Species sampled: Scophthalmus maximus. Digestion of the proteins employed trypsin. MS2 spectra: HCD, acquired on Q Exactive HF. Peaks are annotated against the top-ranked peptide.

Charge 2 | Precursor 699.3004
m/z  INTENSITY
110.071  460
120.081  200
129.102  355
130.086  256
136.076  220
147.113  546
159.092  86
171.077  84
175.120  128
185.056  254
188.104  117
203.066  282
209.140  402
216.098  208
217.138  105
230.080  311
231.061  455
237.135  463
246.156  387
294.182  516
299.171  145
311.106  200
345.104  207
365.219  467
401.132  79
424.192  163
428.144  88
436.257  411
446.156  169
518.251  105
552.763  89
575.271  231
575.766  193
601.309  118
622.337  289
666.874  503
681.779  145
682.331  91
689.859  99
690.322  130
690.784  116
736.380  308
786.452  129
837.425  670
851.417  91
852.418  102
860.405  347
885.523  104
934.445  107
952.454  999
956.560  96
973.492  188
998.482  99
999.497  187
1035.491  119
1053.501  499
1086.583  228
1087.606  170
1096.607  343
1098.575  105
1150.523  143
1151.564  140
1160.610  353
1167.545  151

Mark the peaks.
147.113 (y(1) +K), 294.182 (y(2) +F), 365.219 (y(3) +A), 436.257 (y(4) +A), 622.337 (y(5) +W), 736.380 (y(6) +N), 837.425 (y(7) +T), 952.454 (y(8) +D), 1053.501 (y(9) +T), 1167.545 (y(10) +N), 231.061 (b(2) +DD), 345.104 (b(3) +N), 446.156 (b(4) +T), 129.102 (y(1)-H2O), 130.086 (y(1)-NH3), 934.445 (y(8)-H2O), 1035.491 (y(9)-H2O), 518.251 (y(9)-H2O++), 1150.523 (y(10)-NH3), 575.271 (y(10)-H2O++), 575.766 (y(10)-NH3++), 428.144 (b(4)-H2O), 203.066 (a(2)), 690.784 (parent-NH3++), 188.104 (int NT-CO), 216.098 (int NT), 230.080 (int DN), 120.081 (Imm-F), 159.092 (Imm-W)

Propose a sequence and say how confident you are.
DDNTDTNWAAFK
Posterior probability: 99%